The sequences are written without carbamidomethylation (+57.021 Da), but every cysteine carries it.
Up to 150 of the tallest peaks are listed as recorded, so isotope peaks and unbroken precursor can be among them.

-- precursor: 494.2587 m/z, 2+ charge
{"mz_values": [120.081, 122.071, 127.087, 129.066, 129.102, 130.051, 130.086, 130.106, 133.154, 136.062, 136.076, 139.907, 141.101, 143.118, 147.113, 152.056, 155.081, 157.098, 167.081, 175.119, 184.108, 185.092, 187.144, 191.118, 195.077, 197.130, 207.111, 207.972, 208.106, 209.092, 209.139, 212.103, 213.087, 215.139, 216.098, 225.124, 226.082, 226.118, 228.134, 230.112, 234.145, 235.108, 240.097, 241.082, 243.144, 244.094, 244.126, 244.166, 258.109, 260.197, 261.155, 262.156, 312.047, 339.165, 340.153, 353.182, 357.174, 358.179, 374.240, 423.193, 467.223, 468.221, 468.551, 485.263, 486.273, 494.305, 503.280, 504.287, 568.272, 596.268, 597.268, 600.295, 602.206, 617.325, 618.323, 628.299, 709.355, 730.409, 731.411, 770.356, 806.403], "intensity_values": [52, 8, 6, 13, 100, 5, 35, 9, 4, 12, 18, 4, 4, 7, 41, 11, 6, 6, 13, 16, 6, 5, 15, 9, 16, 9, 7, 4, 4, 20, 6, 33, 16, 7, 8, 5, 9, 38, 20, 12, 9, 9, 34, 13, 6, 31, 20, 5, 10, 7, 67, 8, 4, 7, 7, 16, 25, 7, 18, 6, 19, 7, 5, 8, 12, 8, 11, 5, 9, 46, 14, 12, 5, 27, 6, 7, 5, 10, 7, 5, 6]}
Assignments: 147.11 y1 +K, 261.16 y2 +N, 374.24 y3 +I, 503.28 y4 +E, 617.33 y5 +N, 730.41 y6 +I, 258.11 b2 +QE, 129.10 y1-H2O, 130.09 y1-NH3, 243.14 y2-H2O, 244.13 y2-NH3, 600.30 y5-NH3, 240.10 b2-H2O, 241.08 b2-NH3, 353.18 b3-H2O, 467.22 b4-H2O, 596.27 b5-H2O, 709.36 b6-H2O, 230.11 a2, 339.17 EIN-H2O internal, 357.17 EIN internal, 130.11 y1-H2O isotope, 262.16 y2 isotope, 358.18 EIN internal isotope, 468.22 b4-H2O isotope, 504.29 y4 isotope, 597.27 b5-H2O isotope, 618.32 y5 isotope, 731.41 y6 isotope
Suggested sequence: QEINEINK (prob. 99%)
PTMs: none | Chemical formula: C41H70N12O16 | Theoretical neutral mass: 986.5033 Da | Precursor error: -0.4 ppm | Matched intensity: 51% | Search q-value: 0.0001 | Source protein: Conjugal transfer protein (pilX9, B1VJ54) | Location: 180-187 | Order not fixed by the main ion series: Q1-E2

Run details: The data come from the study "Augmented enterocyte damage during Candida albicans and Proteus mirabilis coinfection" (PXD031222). Organisms in this study: Candida albicans and Proteus mirabilis HI4320. Sample details: strain: HI4320; medium: KBM cell culture medium; treatment: none (unconditioned medium); time: 5 h. The digesting enzyme was trypsin. Mass spectrometer used: Q Exactive HF.